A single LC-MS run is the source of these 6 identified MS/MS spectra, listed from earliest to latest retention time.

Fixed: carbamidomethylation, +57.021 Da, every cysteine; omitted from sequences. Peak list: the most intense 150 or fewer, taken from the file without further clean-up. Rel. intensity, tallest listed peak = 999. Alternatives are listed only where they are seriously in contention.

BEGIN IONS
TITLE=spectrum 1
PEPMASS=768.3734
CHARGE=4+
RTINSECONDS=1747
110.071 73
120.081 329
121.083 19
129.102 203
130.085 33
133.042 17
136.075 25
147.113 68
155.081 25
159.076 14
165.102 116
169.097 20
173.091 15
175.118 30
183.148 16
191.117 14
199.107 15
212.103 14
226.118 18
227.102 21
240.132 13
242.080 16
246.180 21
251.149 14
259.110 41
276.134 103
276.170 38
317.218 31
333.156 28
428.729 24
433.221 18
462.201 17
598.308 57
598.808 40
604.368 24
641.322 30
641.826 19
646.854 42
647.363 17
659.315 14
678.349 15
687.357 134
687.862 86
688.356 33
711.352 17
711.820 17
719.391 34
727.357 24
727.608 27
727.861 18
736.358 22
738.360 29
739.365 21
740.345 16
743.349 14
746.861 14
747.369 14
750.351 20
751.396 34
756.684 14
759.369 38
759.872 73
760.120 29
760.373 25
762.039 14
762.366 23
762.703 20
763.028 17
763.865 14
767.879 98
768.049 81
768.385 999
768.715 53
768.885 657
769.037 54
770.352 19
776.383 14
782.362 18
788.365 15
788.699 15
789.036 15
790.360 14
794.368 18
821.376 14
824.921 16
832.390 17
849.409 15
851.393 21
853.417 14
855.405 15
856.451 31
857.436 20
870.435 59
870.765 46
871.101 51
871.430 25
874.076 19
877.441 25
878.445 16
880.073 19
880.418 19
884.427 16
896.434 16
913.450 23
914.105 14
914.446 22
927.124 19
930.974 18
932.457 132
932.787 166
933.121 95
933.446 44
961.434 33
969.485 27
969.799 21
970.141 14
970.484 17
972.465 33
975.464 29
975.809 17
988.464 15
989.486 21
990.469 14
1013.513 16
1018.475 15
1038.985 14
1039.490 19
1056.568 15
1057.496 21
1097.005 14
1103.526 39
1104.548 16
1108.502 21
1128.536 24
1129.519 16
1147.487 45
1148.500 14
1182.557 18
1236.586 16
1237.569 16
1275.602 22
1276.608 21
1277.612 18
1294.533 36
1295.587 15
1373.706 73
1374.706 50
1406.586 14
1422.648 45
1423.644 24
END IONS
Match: FQGEPSRSESTSEFKPGYSLHDTSVAVK
Estimated probability: 0.99
Also possible: none found
Calculated mass: 3069.4680 Da | Precursor mass error: -1.1 ppm | Neutral mass: 3069.464 Da
What each peak is: imm F 120.081; y1-H2O 129.102; y26+++ isotope 932.787; y13++ 687.357; y26+++ 932.457; b2 276.134; y26+++ 2nd isotope 933.121; y13++ isotope 687.862; imm H 110.071; y13 1373.706; y1 147.113; y24+++ 870.435; y24+++ 2nd isotope 871.101; y13 isotope 1374.706; y24+++ isotope 870.765; b2-NH3 259.110; internal FK 276.170; y7 719.391; y14++ 751.396; y1-NH3 130.085; y8 856.451; y3 317.218; b27+++ 975.464; b3 333.156; y24+++ 3rd isotope 871.430; internal PG 155.081; imm Y 136.075; y6 604.368; y8++ 428.729; y25+++ 913.450; y2 246.180; internal EP 227.102; imm F isotope 121.083; b13++ 711.820; b4 462.201; y13-H2O++ 678.349; b9 1018.475; internal EP-CO 199.107; y10 1056.568; precursor-H2O++++ 763.865; internal LH 251.149; a9 990.469

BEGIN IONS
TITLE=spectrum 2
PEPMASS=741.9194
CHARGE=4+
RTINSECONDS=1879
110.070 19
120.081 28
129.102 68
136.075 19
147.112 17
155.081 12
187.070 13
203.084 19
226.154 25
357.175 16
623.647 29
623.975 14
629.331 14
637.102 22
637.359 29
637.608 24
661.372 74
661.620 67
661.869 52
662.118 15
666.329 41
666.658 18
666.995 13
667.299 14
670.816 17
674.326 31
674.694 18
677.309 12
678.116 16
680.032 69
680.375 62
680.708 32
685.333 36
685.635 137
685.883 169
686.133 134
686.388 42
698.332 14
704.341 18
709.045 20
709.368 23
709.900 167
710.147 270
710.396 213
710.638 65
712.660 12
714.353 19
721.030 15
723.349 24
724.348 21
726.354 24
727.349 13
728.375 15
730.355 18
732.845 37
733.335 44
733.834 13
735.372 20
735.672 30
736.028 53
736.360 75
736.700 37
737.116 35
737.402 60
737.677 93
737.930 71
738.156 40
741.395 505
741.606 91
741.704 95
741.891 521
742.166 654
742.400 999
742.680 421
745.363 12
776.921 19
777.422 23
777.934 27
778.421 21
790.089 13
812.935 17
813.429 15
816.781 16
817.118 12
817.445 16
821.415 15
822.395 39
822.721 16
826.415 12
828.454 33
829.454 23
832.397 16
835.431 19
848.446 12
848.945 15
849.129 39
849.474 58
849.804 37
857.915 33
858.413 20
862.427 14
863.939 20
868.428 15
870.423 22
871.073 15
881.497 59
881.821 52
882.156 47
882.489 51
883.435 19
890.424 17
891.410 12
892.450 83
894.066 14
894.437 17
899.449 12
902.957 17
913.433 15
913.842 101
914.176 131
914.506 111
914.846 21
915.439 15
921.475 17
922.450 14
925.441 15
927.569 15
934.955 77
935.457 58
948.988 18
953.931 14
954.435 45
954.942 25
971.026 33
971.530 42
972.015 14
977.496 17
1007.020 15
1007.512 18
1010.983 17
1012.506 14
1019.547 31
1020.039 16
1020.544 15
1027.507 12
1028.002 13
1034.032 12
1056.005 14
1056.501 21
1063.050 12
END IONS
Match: KPPPPPLLSPPSFSSGSSRPLQRPRGPK
Estimated probability: 0.90
Also possible: none found
Calculated mass: 2963.6457 Da | Precursor mass error: +0.9 ppm | Neutral mass: 2963.648 Da
What each peak is: y13-NH3++ isotope 710.396; y13-NH3++ 709.900; y26+++ isotope 914.176; y26+++ 2nd isotope 914.506; y26+++ 913.842; y19+++ 680.032; y1-H2O 129.102; precursor-H2O++++ 737.402; y25+++ 881.497; y18++ isotope 971.530; y24+++ 849.129; b17-H2O++ 828.454; y18++ 971.026; y19++ 1019.547; imm F 120.081; b2 226.154; y26+++ 3rd isotope 914.846; y20+++ 709.045; y1 147.112; y23+++ 816.781; y19++ isotope 1020.039; b9 927.569; y19++ 2nd isotope 1020.544; y23+++ isotope 817.118; y20++ 1063.050

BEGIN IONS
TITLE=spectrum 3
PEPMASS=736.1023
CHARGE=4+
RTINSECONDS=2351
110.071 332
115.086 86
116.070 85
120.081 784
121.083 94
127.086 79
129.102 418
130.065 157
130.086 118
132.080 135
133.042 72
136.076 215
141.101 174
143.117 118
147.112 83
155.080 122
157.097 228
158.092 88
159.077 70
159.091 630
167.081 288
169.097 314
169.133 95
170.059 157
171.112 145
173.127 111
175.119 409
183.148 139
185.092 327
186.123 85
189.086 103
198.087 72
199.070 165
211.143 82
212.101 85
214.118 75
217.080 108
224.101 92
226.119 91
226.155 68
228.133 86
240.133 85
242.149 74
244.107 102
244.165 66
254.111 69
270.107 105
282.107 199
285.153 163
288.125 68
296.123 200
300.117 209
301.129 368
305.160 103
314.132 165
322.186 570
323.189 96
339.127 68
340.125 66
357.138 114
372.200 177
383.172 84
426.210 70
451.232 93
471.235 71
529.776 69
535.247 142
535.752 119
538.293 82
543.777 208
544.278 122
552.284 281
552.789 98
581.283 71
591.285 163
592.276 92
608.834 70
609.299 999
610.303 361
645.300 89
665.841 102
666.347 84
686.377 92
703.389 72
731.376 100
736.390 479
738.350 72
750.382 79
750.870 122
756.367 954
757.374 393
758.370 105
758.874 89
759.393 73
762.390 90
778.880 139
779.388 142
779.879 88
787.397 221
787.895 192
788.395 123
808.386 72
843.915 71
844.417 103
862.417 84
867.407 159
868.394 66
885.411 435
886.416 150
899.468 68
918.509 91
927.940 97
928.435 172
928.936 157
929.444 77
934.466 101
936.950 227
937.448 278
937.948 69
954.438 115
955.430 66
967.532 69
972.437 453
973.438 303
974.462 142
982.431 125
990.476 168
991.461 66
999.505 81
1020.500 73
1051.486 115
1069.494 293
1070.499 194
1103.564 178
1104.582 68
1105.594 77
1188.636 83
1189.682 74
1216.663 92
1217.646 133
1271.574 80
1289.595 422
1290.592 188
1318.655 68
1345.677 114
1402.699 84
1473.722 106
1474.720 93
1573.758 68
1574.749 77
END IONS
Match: WGGVALPREHIEGGGGPSDPSEFGTEFR
Estimated probability: 0.99
Also possible: none found
Calculated mass: 2940.3791 Da | Precursor mass error: +0.3 ppm | Neutral mass: 2940.380 Da
What each peak is: y5 609.299; y6 756.367; imm F 120.081; imm W 159.091; y2 322.186; y8 972.437; y7 885.411; internal GV-CO 129.102; y1 175.119; y6 isotope 757.374; b3 301.129; y5 isotope 610.303; imm H 110.071; internal PS 185.092; y8 isotope 973.438; y9 1069.494; internal PS-H2O 167.081; y4 552.284; b19++ isotope 937.448; internal GV 157.097; b19++ 936.950; b16++ 787.397; internal PSD 300.117; b10-NH3++ 543.777; internal PSE-H2O 296.123; internal PSD-H2O 282.107; y9 isotope 1070.499; b16++ isotope 787.895; b10 1103.564; b19-NH3++ 928.435; internal PSE 314.132; internal SE-H2O 199.070; y5-H2O 591.285; y7-H2O 867.407; b19-NH3++ isotope 928.936; y7 isotope 886.416; internal VA 171.112; y9++ 535.247; b16-NH3++ isotope 779.388; internal LP-CO 183.148; b16-NH3++ 778.880; b16++ 2nd isotope 788.395; internal GP 155.080; b10-NH3++ isotope 544.278; y9++ isotope 535.752; internal VA-CO 143.117; y8-H2O 954.438; y9-H2O 1051.486; b12 1345.677; internal GPSD 357.138; internal SE 217.080; y6 2nd isotope 758.370; internal SE-CO 189.086; y2-NH3 305.160; b2 244.107; b19-H2O++ 927.940; y2 isotope 323.189; imm F isotope 121.083; y3 451.232; y5-NH3 592.276; b11 1216.663; y3++ 226.119; internal PREHIE 762.390; y1-NH3 158.092; internal GVA 228.133; internal GGP 212.101; b13 1402.699; internal LP 211.143; y11 1271.574; b15-NH3++ 750.382; internal GP-CO 127.086; b16 isotope 1574.749; b19-NH3++ 2nd isotope 929.444; internal GGV 214.118; b21-NH3++ 1020.500; y6-H2O 738.350; b5 471.235; b11++ 608.834; internal GT 159.077; b19++ 2nd isotope 937.948; b16 1573.758; y7-NH3 868.394

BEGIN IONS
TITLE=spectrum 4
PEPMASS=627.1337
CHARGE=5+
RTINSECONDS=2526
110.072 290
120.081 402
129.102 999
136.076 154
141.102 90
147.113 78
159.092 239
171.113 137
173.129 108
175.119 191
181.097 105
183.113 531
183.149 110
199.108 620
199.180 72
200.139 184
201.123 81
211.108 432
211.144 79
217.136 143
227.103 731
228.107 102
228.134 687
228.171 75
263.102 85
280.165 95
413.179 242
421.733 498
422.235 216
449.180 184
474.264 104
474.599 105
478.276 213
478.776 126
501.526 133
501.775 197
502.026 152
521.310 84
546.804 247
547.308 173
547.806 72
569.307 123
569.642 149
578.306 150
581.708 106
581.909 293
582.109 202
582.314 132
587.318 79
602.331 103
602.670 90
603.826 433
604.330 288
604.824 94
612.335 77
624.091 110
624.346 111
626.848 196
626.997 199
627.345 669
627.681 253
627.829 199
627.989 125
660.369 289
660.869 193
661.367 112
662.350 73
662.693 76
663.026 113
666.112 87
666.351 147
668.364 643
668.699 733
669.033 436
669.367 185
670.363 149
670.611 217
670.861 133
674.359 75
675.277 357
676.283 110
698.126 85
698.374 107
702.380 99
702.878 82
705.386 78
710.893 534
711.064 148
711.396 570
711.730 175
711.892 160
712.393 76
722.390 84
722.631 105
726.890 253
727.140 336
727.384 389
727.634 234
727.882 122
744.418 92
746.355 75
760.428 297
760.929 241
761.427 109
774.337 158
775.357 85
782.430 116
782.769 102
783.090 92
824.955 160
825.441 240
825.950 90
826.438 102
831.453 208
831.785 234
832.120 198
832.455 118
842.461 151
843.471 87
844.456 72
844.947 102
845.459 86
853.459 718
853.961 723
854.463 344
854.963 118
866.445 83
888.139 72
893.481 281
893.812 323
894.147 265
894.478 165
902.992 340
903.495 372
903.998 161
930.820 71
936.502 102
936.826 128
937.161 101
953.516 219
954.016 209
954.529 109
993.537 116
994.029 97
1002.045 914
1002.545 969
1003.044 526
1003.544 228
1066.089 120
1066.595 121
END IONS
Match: LNPEWFDVKPTVGEVTLNHLPAQASGRR
Estimated probability: 0.99
Also possible: none found
Calculated mass: 3130.6312 Da | Precursor mass error: +0.3 ppm | Neutral mass: 3130.632 Da
What each peak is: y19++ isotope 1002.545; y19++ 1002.045; y19+++ isotope 668.699; internal PE 227.103; y16++ isotope 853.961; y16++ 853.459; b2 228.134; y19+++ 668.364; internal PT 199.108; y13++ isotope 711.396; y13++ 710.893; internal TV-H2O 183.113; y19++ 2nd isotope 1003.044; y8++ 421.733; y19+++ 2nd isotope 669.033; y11++ 603.826; b2-NH3 211.108; imm F 120.081; y17++ isotope 903.495; internal PEWFD 675.277; y16++ 2nd isotope 854.463; y17++ 902.992; y24+++ isotope 893.812; y14++ 760.428; y26^5 isotope 581.909; imm H 110.072; y12++ 660.369; y11++ isotope 604.330; y24+++ 893.481; y24+++ 2nd isotope 894.147; y10++ 546.804; internal PEW 413.179; y14++ isotope 760.929; y8-NH3 825.441; imm W 159.092; y23+++ isotope 831.785; y19++ 3rd isotope 1003.544; y18++ 953.516; y8++ isotope 422.235; y9++ 478.276; y18++ isotope 954.016; y23+++ 831.453; y26^5 2nd isotope 582.109; y23+++ 2nd isotope 832.120; y12++ isotope 660.869; y1 175.119; y19+++ 3rd isotope 669.367; a2 200.139; internal WFD 449.180; y10++ isotope 547.308; y24+++ 3rd isotope 894.478; y17++ 2nd isotope 903.998; y15++ 824.955; y13++ 2nd isotope 711.892; y8 842.461; y16+++ isotope 569.642; y20+++ 711.064; internal PT-CO 171.113; y26^5 3rd isotope 582.314; y9++ isotope 478.776; y16+++ 569.307; y20++ isotope 1066.595; y20++ 1066.089; y23+++ 3rd isotope 832.455; y16++ 3rd isotope 854.963; y19-NH3++ 993.537; y22+++ 782.430; y12++ 2nd isotope 661.367; internal PEWFD isotope 676.283; internal LP-CO 183.149; y14++ 2nd isotope 761.427; internal TV-CO 173.129; y26^5 581.708; y13+++ isotope 474.599; internal PT-H2O 181.097; y13+++ 474.264; y17+++ 602.331; y8-NH3 isotope 826.438; y22+++ isotope 782.769; internal PE isotope 228.107; y16-NH3++ 844.947; y13-NH3++ 702.380; y17+++ isotope 602.670; y8 isotope 843.471; internal FD 263.102; y13-NH3++ isotope 702.878; internal TV 201.123; internal LP 211.144; y13++ 3rd isotope 712.393; internal VK 228.171; y10++ 2nd isotope 547.806; y16-H2O++ 844.456

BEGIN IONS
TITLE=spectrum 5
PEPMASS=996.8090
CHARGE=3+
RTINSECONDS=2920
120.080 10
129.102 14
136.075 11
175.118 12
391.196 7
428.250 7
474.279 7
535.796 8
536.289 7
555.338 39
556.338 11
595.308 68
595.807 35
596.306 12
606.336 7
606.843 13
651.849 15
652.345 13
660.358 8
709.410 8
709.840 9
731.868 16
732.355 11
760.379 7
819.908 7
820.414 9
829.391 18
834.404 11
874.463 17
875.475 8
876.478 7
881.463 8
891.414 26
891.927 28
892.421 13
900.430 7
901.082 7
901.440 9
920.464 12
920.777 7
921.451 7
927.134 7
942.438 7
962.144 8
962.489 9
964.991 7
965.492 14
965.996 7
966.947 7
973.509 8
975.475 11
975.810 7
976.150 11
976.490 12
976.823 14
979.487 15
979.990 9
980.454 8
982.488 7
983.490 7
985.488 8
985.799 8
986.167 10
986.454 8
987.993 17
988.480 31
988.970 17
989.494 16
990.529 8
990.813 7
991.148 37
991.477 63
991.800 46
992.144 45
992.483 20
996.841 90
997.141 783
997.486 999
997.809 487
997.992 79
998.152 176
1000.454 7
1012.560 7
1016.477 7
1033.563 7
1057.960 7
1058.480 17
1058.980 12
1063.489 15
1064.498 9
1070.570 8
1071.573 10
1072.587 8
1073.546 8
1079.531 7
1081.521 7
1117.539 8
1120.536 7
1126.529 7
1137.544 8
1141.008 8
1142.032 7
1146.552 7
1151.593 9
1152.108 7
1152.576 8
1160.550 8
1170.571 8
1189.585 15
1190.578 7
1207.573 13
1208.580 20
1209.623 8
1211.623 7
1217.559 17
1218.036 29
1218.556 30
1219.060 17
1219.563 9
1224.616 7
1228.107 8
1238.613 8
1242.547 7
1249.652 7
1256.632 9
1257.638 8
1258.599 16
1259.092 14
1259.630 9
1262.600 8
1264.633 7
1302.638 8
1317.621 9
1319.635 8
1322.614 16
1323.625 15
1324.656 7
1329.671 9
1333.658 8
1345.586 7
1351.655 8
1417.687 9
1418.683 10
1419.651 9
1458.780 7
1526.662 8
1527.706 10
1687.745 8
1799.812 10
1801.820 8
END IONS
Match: RAQAKPGPGGPGDICGFDSMDSALEWLR
Estimated probability: 0.90
Also possible: none found
Calculated mass: 2987.4018 Da | Precursor mass error: +1.1 ppm | Neutral mass: 2987.405 Da
What each peak is: b13++ 595.308; precursor-NH3+++ isotope 991.477; b5 555.338; precursor-NH3+++ 991.148; b13++ isotope 595.807; b18++ 891.414; y7 874.463; y23++ 1217.559; y11 1322.614; b15++ 731.868; y11 isotope 1323.625; b13 1189.585; y19++ 1063.489; b14++ 651.849; y10 1207.573; b14++ isotope 652.345; y1 175.118; b13++ 2nd isotope 596.306; b5 isotope 556.338; imm F 120.080; y15 1799.812; b7 709.410; b16++ 760.379; y9 1120.536; precursor-H2O+++ 990.813; b21++ 1057.960; b13 isotope 1190.578; y3 474.279; b20++ 1000.454

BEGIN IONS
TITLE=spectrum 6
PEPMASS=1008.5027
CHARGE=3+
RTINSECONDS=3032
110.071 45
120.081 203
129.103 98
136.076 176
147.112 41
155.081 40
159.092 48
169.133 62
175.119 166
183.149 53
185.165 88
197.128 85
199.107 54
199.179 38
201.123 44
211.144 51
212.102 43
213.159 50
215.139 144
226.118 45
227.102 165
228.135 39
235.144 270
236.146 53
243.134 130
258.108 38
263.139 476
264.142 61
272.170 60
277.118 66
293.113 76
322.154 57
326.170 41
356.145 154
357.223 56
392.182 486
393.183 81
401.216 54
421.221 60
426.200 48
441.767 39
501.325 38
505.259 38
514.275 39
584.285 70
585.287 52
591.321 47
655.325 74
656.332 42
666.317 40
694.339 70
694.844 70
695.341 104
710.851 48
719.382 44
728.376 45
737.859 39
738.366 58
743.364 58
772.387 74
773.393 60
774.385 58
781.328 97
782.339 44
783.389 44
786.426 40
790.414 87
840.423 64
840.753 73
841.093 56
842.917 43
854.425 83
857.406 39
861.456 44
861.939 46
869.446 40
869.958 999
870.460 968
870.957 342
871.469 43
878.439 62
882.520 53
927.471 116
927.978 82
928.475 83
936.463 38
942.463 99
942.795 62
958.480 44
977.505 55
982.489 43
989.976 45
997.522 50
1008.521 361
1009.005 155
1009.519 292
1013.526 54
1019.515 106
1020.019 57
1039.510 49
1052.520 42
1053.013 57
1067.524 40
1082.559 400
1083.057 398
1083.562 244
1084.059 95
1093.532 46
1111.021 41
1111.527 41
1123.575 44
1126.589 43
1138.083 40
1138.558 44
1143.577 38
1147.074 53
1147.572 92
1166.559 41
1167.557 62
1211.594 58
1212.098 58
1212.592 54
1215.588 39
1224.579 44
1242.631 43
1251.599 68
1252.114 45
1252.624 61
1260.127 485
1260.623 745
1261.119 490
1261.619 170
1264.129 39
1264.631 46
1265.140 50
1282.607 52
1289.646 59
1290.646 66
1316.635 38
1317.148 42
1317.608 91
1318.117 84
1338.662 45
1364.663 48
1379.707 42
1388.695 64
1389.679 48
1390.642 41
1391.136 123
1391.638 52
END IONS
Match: VYEIPEEPNVDPVSSLEEDVIRGANPR
Estimated probability: 0.99
Also possible: none found
Calculated mass: 3022.4884 Da | Precursor mass error: -0.7 ppm | Neutral mass: 3022.486 Da
What each peak is: y16++ 869.958; y16++ isotope 870.460; y23++ isotope 1260.623; y23++ 2nd isotope 1261.119; b3 392.182; y23++ 1260.127; b2 263.139; y20++ 1082.559; y20++ isotope 1083.057; y16++ 2nd isotope 870.957; a2 235.144; y20++ 2nd isotope 1083.562; imm Y 136.076; y23++ 3rd isotope 1261.619; y1 175.119; internal PE 227.102; internal PEE 356.145; internal EI-CO 215.139; internal EI 243.134; y17++ 927.471; y20++ 3rd isotope 1084.059; y21++ isotope 1147.572; internal VI-CO 185.165; internal PV 197.128; y17++ 2nd isotope 928.475; y17++ isotope 927.978; b3 isotope 393.183; internal YE 293.113; y23-NH3++ 1251.599; internal PV-CO 169.133; b2 isotope 264.142; y2 272.170; y22++ isotope 1212.098; y22++ 1211.594; internal PE-CO 199.107; y22++ 2nd isotope 1212.592; y8 882.520; internal IP-CO 183.149; a2 isotope 236.146; y21++ 1147.074; internal IP 211.144; internal VI 213.159; internal PNVD 426.200; y13++ 728.376; internal SL 201.123; y13-H2O++ 719.382; y21-NH3++ 1138.558; y10 1126.589; internal PN 212.102; y5 514.275; y8++ 441.767

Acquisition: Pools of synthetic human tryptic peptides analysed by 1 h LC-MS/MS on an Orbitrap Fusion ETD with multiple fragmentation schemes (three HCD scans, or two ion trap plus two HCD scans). Experimental condition: run type: standard. MS/MS fragmentation: HCD. The peptides are synthetic standards.